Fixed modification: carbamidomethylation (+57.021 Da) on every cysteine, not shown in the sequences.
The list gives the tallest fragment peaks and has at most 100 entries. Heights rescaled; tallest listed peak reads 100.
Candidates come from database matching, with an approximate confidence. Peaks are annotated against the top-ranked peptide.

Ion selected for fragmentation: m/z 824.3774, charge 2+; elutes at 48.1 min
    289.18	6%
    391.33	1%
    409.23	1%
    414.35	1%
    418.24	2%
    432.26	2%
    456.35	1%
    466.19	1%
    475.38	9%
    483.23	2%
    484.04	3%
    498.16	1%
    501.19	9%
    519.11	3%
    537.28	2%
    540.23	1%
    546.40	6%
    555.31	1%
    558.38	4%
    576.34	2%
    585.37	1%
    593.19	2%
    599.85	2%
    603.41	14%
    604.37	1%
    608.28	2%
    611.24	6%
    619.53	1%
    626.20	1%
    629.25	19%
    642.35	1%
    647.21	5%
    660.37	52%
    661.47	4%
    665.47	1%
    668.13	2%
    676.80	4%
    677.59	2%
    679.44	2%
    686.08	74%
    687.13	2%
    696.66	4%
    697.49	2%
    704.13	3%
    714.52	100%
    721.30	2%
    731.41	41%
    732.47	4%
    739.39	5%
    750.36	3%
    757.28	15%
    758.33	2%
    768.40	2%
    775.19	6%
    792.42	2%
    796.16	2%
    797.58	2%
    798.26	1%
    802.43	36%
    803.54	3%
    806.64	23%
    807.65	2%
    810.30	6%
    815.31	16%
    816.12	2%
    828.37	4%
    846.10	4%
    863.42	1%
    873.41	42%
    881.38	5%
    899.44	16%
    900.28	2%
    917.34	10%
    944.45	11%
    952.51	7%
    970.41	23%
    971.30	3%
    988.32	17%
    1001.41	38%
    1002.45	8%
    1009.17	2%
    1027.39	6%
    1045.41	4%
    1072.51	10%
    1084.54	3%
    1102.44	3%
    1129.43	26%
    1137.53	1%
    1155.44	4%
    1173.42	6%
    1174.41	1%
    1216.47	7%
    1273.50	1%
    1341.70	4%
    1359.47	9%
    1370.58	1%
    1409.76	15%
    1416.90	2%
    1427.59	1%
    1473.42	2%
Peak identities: y3 (289.18); y5 (475.38); y6 (546.40); y7 (603.41); y8 (660.37); y9 (731.41); y10 (802.43); y11 (873.41); y12 (944.45); y13 (1001.41); y14 (1072.51); y15 (1129.43); y16 (1216.47); y18²⁺ (686.08); y19²⁺ (714.52); b5 (432.26); b6 (519.11); b8 (647.21); b9 (704.13); b10 (775.19); b12 (917.34); b13 (988.32); b14 (1045.41); b15 (1102.44); b16 (1173.42); b18 (1359.47); y19-H2O (1409.76); b6-H2O (501.19); b7-H2O (558.38); b8-H2O (629.25); b10-H2O (757.28); b11-H2O (828.37); b12-H2O (899.44); b13-H2O (970.41); b14-H2O (1027.39); b15-H2O (1084.54); b16-H2O (1155.44); b18-H2O (1341.70); parent-H2O²⁺ (815.31); y7 13C (604.37); y8 13C (661.47); y9 13C (732.47); b10-H2O 13C (758.33); y10 13C (803.54); b12-H2O 13C (900.28); b13-H2O 13C (971.30); y13 13C (1002.45); b16 13C (1174.41)
ID: GYGPGSGAGAAAAGGAGEGGR
Posterior probability: 99%
Modified residues: none
Chemical formula: C66H102N24O26
Calculated mass: 1646.7397 Da
Explained intensity: 84%
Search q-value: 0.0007
From protein: Major ampullate spidroin 3C variant 1 (MaSp3C1, A0A8X6USJ2)
Organism: Nephila pilipes
Neutral mass: 1646.740 Da

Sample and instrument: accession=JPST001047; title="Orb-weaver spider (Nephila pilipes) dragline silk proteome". Organism(s): Nephila pilipes. Conditions of this sample: material: dragline silk. The proteins underwent trypsin digestion. What were the spectra measured on? LTQ Orbitrap. Fragments were measured at unit resolution, so match them within 0.5 m/z.